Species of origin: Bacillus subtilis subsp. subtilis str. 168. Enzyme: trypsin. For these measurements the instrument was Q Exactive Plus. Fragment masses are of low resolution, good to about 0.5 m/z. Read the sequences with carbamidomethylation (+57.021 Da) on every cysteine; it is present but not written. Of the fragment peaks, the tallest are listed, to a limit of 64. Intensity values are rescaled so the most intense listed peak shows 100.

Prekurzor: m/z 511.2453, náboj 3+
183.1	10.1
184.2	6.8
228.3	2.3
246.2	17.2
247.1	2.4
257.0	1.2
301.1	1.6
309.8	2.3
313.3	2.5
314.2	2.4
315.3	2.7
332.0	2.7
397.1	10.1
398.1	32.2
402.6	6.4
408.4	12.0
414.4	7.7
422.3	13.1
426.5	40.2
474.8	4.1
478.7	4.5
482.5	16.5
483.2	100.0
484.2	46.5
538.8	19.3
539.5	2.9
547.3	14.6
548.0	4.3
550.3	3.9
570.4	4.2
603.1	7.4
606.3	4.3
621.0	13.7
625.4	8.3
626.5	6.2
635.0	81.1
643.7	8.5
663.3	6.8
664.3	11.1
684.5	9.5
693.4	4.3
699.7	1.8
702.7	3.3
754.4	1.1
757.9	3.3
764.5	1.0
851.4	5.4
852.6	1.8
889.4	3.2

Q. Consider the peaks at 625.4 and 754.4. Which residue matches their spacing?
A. Delta = 129.0; match: glutamate (E) (residue mass 129.0).

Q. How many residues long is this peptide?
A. Residues: 12.

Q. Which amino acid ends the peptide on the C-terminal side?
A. K (lysine).

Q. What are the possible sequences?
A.
- QYM[Oxidation]QNPEHIEVK (very high)

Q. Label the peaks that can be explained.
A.
y2: 246.2
y5(2+): 313.3
y10-H2O(3+): 408.4
y7(2+): 426.5
y8(2+): 483.2
y9-NH3(2+) or y9-H2O(2+): 538.8
y9(2+): 547.3
y10(2+): 621.0
y5: 625.4
b10-H2O(2+): 635.0
b10(2+): 643.7
b5-H2O: 663.3
b5-NH3: 664.3
b11-H2O(2+): 684.5
y6: 754.4
y7: 851.4
b7-H2O: 889.4

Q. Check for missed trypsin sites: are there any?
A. None present.

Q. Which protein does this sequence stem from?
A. ATP-dependent RNA helicase DbpA (dbpA, P42305), residues 195 to 206.

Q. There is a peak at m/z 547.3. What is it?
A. m/z 547.3 is identified as y9(2+), representing the last 9 residues (QNPEHIEVK), charge 2+.